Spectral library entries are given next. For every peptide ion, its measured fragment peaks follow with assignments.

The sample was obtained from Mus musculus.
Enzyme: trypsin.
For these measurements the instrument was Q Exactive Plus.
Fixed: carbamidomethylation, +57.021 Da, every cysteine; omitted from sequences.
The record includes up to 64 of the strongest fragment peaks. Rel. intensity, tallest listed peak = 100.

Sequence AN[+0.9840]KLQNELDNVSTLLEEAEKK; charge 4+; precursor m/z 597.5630
173.129 40
175.119 38
183.149 10
186.123 25
187.071 22 b(2)
187.144 9
189.087 14
197.129 14
199.181 9
201.123 37
211.144 9
213.159 12
214.118 11
215.139 13
223.108 26
225.124 10
226.082 15
226.120 9
229.118 26
230.076 73
240.134 14
242.149 52
243.133 13
244.093 13
244.130 40
265.118 9
275.208 30 y(2)
284.159 13
327.168 9 b(6)-NH3²⁺
329.146 22 internal-DNV
329.220 13
339.203 26
343.162 10 internal-LDN
357.214 43 internal-N[+0.9840]KL
370.210 13
428.249 21 b(4)
440.250 28
467.262 14
468.245 44
475.286 12 y(4)
485.275 49 internal-N[+0.9840]KLQ
548.320 11
553.334 14
556.310 22 b(5)
574.810 9
580.342 28
581.327 14
604.327 25 y(5)
670.348 25 b(6)
686.344 9
689.361 13
695.396 12
733.372 75 y(6)
738.389 23 y(13)²⁺
754.365 10
782.364 10 b(7)-NH3
799.391 37 b(7)
802.438 13
842.386 9
846.456 80 y(7)
873.419 9
959.543 35 y(8)
1060.590 37 y(9)
1147.624 100 y(10)
ID confidence: 0.95